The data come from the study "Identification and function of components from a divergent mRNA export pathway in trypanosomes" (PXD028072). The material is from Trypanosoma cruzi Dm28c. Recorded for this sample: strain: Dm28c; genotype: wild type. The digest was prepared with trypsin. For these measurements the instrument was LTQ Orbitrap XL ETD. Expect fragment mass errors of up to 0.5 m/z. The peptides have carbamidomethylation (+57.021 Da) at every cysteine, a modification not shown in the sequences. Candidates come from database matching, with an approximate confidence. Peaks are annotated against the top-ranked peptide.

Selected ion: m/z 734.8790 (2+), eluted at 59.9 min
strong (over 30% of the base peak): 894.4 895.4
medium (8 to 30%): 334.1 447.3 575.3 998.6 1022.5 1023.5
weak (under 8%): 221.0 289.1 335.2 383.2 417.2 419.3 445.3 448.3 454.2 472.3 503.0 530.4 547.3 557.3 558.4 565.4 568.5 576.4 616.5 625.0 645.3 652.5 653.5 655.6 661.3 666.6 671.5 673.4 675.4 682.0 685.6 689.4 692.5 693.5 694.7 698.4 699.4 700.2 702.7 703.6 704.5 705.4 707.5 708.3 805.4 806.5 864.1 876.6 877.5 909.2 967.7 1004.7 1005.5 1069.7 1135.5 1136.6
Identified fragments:
- 565.4: y(5)
- 894.4: y(8)
- 1022.5: y(9)
- 1135.5: y(10)
- 221.0: b(2)
- 334.1: b(3)
- 447.3: b(4)
- 575.3: b(5)
- 557.3: b(5)-18
- 558.4: b(5)-17
- 448.3: b(4) M+1
- 576.4: b(5) M+1
- 895.4: y(8) M+1
- 1023.5: y(9) M+1
- 1136.6: y(10) M+1
Candidates:
1. GYLLQPMTEAFAK 0.99
Modifications: none; Molecular formula: C68H105N15O19S; Monoisotopic mass: 1467.7432 Da; Precursor error: +0.2 ppm; Cleavages seen: 5 of 12; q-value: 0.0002; Source protein: 6-phosphogluconate dehydrogenase, decarboxylating (TCDM_00158, V5C2V4); Organism: Trypanosoma cruzi; Measured neutral mass: 1467.743 Da; Order not fixed by the main ion series: G1-Y2, P6-T8, E9-K13